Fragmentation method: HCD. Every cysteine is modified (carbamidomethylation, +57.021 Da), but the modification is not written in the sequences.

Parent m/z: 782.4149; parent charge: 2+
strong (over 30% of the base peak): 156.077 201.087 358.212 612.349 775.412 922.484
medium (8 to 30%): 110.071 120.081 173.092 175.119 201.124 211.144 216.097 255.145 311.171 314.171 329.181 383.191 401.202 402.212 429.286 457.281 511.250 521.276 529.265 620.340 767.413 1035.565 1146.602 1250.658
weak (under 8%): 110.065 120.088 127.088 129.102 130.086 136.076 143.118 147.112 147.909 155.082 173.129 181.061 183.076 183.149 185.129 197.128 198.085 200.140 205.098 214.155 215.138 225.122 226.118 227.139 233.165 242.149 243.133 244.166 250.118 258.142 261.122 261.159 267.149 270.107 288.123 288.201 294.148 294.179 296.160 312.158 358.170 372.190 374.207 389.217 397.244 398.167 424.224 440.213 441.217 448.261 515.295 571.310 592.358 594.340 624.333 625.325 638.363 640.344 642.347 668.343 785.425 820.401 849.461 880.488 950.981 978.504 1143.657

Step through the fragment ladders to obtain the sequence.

The precursor at m/z 782.4149 with charge 2+ has a neutral mass of 1562.815 Da.

y-ion ladder, read starting at the C-terminus, from H2O plus a proton (19.018):
y1 156.077: +137.059 = H
y2 255.145: +99.068 = V
y3 402.212: +147.067 = F
y4 515.295: +113.083 = L/I
y5 612.349: +97.054 = P
y6 775.412: +163.063 = Y
y7 922.484: +147.072 = F
y8 1035.565: +113.081 = L/I
y10 1250.658: +215.093 = a gap (could be N + T, or Q + S, in either order)
Step from the last y ion to MH+: 313.16 = a gap, left open

b series read N-terminus first; origin at a proton (1.007):
b2 201.087: +200.080 = a gap (could be A + E, in either order)
b3 314.171: +113.084 = L/I
b4 401.202: +87.031 = S
b5 529.265: +128.063 = Q
b6 642.347: +113.082 = L/I

These steps get as far as [200.080]LSQLFYPLFVH, leaving the gaps open. L stands for leucine or isoleucine, which have the same mass.

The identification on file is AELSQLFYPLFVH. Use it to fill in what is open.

AE accounts for the 200.080 gap (calc. 200.080).
Peptide mass: 1562.813 Da (calculated).

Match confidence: confident
Marked peaks: [(156.077, "y1"), (255.145, "y2"), (402.212, "y3"), (515.295, "y4"), (612.349, "y5"), (775.412, "y6"), (922.484, "y7"), (1035.565, "y8"), (1250.658, "y10"), (201.087, "b2"), (314.171, "b3"), (401.202, "b4"), (529.265, "b5"), (642.347, "b6"), (1146.602, "y9-NH3"), (183.076, "b2-H2O"), (296.160, "b3-H2O"), (383.191, "b4-H2O"), (511.250, "b5-H2O"), (624.333, "b6-H2O"), (625.325, "b6-NH3"), (173.092, "a2"), (173.129, "int(LS-CO)"), (183.149, "int(PL-CO)"), (198.085, "int(SQ-H2O)"), (201.124, "int(LS)"), (211.144, "int(PL)"), (214.155, "int(QL-CO)"), (215.138, "int(EL-CO)"), (216.097, "int(SQ)"), (225.122, "int(EL-H2O)"), (233.165, "int(LF-CO)"), (242.149, "int(QL)"), (243.133, "int(EL)"), (261.122, "int(YP)"), (261.159, "int(LF)"), (311.171, "int(LSQ-H2O)"), (329.181, "int(LSQ)"), (358.212, "int(PLF)"), (374.207, "int(YPL)"), (389.217, "int(QLF)"), (424.224, "int(LFY)"), (457.281, "int(PLFV)"), (521.276, "int(LFYP)"), (110.071, "H immonium"), (120.081, "F immonium"), (136.076, "Y immonium")]